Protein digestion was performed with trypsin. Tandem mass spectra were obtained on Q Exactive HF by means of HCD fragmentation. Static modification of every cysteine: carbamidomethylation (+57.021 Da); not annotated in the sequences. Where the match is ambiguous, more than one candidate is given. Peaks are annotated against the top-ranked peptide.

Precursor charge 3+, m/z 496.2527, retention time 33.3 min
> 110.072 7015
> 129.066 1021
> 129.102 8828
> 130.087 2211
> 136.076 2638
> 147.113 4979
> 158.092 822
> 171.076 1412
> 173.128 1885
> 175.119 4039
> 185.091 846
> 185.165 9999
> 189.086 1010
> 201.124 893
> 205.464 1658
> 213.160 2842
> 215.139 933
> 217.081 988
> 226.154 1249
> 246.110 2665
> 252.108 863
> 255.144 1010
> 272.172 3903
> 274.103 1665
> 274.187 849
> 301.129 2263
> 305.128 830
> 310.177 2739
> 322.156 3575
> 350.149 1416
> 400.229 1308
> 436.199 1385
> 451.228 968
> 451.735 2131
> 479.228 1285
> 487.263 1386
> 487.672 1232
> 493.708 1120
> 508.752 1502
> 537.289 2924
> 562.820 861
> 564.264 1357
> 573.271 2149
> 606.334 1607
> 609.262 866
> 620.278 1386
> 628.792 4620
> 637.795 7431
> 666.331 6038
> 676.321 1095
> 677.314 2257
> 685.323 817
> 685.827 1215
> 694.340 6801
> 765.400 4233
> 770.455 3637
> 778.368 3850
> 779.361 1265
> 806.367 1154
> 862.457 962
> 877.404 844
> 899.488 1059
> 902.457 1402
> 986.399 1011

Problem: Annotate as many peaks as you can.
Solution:
110.072 H immonium
158.092 y1-NH3
175.119 y1
185.165 a2
213.160 b2
252.108 internal-NH
255.144 y2-NH3
272.172 y2
400.229 y3
451.735 y7++
508.752 y8++
537.289 y4
564.264 y9-H2O++
573.271 y9++
628.792 y10-H2O++
637.795 y10++
666.331 y5
685.827 y11-NH3++
694.340 y11++
765.400 y6
902.457 y7

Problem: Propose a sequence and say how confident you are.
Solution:
1. VLEENHVEHQPR | confident

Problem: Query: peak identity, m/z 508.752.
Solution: The peak at m/z 508.752 is assigned to y8++, which represents the last 8 residues (NHVEHQPR), charge 2+.

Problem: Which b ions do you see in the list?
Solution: b2.

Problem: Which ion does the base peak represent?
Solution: The signal at m/z 185.165 is annotated a2: the first 2 residues (VL), charge 1+, minus CO.

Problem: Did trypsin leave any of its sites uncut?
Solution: It has none.